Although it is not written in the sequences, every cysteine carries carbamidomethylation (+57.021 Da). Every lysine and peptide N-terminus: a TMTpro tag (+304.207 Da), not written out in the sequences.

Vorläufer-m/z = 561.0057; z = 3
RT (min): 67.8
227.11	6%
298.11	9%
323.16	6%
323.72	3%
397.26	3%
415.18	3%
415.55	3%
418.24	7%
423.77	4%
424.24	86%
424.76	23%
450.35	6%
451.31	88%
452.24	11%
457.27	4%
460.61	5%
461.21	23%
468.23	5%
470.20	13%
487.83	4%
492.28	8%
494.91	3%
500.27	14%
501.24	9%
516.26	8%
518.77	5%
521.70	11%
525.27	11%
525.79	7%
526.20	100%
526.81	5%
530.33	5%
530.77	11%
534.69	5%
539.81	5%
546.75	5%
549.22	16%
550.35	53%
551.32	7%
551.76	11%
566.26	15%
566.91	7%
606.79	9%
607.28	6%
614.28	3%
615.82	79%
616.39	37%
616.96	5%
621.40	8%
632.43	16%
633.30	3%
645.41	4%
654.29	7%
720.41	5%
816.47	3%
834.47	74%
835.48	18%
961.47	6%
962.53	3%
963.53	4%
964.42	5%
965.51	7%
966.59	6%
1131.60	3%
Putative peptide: ITIN[Deamidated]SPEAVK
Confidence: very likely, 95%
Modified residues: deamidation on N4
Molecular formula: C63[13C]14H131N13[15N]4O23
Intensity explained: 56%
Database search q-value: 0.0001
From protein: Maltose/maltodextrin ABC transporter, substrate binding periplasmic protein MalE (KY5_2223, A0A291Q685)
Position in protein: 226-235
Precursor neutral mass: 1679.995 Da
Peak identities: 451.31 -> y1, 424.24 -> y5^2+, 615.82 -> b9^2+, 834.47 -> b5, 550.35 -> y2, 835.48 -> b5 iso1, 632.43 -> b3, 566.26 -> b8^2+, 525.27 -> y7^2+, 530.77 -> b7^2+, 452.24 -> y1 iso1, 521.70 -> b7-18^2+, 606.79 -> b9-18^2+, 516.26 -> y7-18^2+, 621.40 -> y3, 551.32 -> y2 iso1, 418.24 -> b1, 457.27 -> b6-18^2+, 633.30 -> b3 iso1, 1131.60 -> b8, 816.47 -> b5-18

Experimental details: Sample organism: Streptomyces formicae. The digesting enzyme was trypsin. Instrument: Orbitrap Eclipse; fragmentation: CID. Expect fragment mass errors of up to 0.5 m/z.